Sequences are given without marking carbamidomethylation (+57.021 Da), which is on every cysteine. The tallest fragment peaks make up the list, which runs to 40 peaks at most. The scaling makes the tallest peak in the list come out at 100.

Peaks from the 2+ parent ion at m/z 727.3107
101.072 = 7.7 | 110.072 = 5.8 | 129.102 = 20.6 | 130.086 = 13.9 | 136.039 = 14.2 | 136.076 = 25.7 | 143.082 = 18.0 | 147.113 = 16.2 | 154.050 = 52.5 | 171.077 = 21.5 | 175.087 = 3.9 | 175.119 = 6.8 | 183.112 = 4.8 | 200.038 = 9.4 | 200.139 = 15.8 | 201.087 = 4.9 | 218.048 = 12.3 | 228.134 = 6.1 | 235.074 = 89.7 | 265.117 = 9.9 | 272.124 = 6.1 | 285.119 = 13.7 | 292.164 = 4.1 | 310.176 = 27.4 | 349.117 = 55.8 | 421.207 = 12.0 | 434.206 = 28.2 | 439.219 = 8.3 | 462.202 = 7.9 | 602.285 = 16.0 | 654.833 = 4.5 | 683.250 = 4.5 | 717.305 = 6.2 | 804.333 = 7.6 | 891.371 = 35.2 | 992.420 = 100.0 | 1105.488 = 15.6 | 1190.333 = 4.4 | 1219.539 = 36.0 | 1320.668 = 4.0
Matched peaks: 147.113 y1 +K | 310.176 y2 +Y | 439.219 y3 +E | 602.285 y4 +Y | 717.305 y5 +D | 804.333 y6 +S | 891.371 y7 +S | 992.420 y8 +T | 1105.488 y9 +I | 1219.539 y10 +N | 235.074 b2 +SM(+15.99) | 349.117 b3 +N | 462.202 b4 +I | 129.102 y1-H2O | 130.086 y1-NH3 | 292.164 y2-H2O | 421.207 y3-H2O | 171.077 b2-CH4SO | 285.119 b3-CH4SO | 434.206 a4 | 200.139 int(NI-CO) | 228.134 int(NI) | 136.076 Imm-Y
Top hit: SM(+15.99)NITSSDYEYK, 99%
Formula: C61H92N14O25S
Error: -0.7 ppm
Share of listed intensity explained: 77%
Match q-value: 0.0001
From protein: Nebulin isoform X1 (neb, A0AC58GGB3)
Neutral mass: 1452.607 Da

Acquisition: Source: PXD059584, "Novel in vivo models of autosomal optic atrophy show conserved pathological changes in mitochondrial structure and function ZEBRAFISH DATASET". In terms of species, the sample is from Danio rerio. The study tests how loss of Opa1, the gene behind autosomal optic atrophy, affects mitochondrial proteins in vivo, using zebrafish opa1 crispant larvae. Heads of opa1 crispant and buffer-injected control larvae at about 123 hours post fertilisation were compared by label-free proteomics. Digest: trypsin. Spectra from Q Exactive. Multiply charged fragments may be listed at their singly charged m/z, since the data were charge-deconvoluted.